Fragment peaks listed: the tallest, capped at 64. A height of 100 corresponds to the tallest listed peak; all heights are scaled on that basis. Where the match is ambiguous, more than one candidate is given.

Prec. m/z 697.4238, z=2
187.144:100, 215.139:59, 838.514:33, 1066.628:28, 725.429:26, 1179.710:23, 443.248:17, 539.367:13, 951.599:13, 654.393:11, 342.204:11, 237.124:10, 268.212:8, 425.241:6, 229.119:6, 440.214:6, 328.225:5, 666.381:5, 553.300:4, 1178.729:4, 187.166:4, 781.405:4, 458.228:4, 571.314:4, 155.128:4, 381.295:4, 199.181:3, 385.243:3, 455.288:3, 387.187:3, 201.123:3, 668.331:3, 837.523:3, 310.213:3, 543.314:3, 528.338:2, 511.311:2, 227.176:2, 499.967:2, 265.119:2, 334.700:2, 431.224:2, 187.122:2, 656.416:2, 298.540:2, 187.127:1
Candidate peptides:
1) TLLDILADGTILK[Label:13C(6)15N(2)]	0.99
Mods: a heavy SILAC label on K13
Calculated monoisotopic mass: 1392.8319 Da
Mass error: +0.8 ppm
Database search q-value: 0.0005
Protein's organism: Homo sapiens
Observed mass: 1392.833 Da
Peak annotations: 155.13 is y1+, 268.21 is y2+, 381.30 is y3+, 539.37 is y5+, 654.39 is y6+, 725.43 is y7+, 838.51 is y8+, 951.60 is y9+, 1066.63 is y10+, 1179.71 is y11+, 215.14 is b2+, 328.23 is b3+, 443.25 is b4+, 310.21 is b3-H2O+, 425.24 is b4-H2O+, 187.14 is a2+, 199.18 is int. LL-CO, 201.12 is int. LD-CO, 227.18 is int. LL, 229.12 is int. LD, 342.20 is int. LLD, 385.24 is int. GTIL, 387.19 is int. DGTI, 455.29 is int. LLDI

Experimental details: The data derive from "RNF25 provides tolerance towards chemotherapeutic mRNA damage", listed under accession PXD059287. In terms of species, the sample is from Homo sapiens. Proteolysis: trypsin. Instrument: Q Exactive Plus (fragmentation by HCD).